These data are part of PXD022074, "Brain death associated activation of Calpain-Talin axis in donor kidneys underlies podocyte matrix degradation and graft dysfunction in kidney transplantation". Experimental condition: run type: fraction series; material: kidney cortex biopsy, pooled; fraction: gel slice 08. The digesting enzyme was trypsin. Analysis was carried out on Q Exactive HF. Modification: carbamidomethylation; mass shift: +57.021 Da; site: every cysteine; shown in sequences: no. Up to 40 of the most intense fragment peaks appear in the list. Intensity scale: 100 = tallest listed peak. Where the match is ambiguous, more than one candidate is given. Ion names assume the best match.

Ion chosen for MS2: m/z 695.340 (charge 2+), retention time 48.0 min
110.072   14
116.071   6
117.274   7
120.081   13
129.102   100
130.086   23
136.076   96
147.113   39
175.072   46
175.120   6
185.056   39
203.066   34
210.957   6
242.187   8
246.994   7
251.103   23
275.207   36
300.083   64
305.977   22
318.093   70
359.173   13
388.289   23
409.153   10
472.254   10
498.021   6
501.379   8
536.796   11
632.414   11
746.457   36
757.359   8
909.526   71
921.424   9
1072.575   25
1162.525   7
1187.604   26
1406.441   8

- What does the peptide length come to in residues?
  Number of residues: 11.

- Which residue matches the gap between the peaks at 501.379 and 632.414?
  Peak-to-peak difference 131.035; matches methionine (M), residue mass 131.040.

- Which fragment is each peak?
  147.113 [y1], 275.207 [y2], 388.289 [y3], 501.379 [y4], 632.414 [y5], 746.457 [y6], 909.526 [y7], 1072.575 [y8], 536.796 [y8++], 1187.604 [y9], 203.066 [b2], 318.093 [b3], 129.102 [y1-H2O], 130.086 [y1-NH3], 185.056 [b2-H2O], 300.083 [b3-H2O], 175.072 [a2], 242.187 [internal LK], 359.173 [internal NML], 409.153 [internal YNM], 136.076 [imm. Y]

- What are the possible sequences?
  DSDYYNMLLKK (0.99)

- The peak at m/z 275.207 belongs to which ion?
  Ion: y2. m/z: 275.207. Corresponds to the last 2 residues (KK), charge 1+.